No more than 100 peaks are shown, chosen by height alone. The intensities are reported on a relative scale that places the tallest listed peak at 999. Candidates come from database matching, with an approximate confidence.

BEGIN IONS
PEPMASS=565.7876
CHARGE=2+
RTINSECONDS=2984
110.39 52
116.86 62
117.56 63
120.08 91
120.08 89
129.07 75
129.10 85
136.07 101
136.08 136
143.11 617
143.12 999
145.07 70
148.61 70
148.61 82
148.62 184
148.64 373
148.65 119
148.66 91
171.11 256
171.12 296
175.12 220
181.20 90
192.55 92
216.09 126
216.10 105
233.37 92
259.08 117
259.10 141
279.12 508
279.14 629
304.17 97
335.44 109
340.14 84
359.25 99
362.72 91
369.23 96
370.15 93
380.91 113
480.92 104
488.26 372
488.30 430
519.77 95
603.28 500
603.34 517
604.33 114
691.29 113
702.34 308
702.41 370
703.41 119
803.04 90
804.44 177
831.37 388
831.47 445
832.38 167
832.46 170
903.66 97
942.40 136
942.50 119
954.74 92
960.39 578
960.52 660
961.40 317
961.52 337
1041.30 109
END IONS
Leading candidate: GIEEVDAIER
Conf.: 0.99
Chemical formula: C47H79N13O19
Cleavages seen: 7 of 9
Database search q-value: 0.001
Residues whose order the peaks leave open: G1-I2, A7-I8
Fragment assignments: a2 at 143.12 | b2 at 171.12 | y1 at 175.12 | y2 at 304.17 | y8²⁺ at 480.92 | y4 at 488.30 | y5 at 603.34 | y5 M+1 at 604.33 | y6 at 702.41 | y6 M+1 at 703.41 | y7 at 831.47 | y7 M+1 at 832.38 | y8-H2O at 942.50 | y8 at 960.52 | y8 M+1 at 961.40

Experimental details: Digestion of the proteins employed trypsin. Acquisition instrument: Orbitrap Fusion Lumos. The fragment scans are low resolution (about ±0.5 m/z).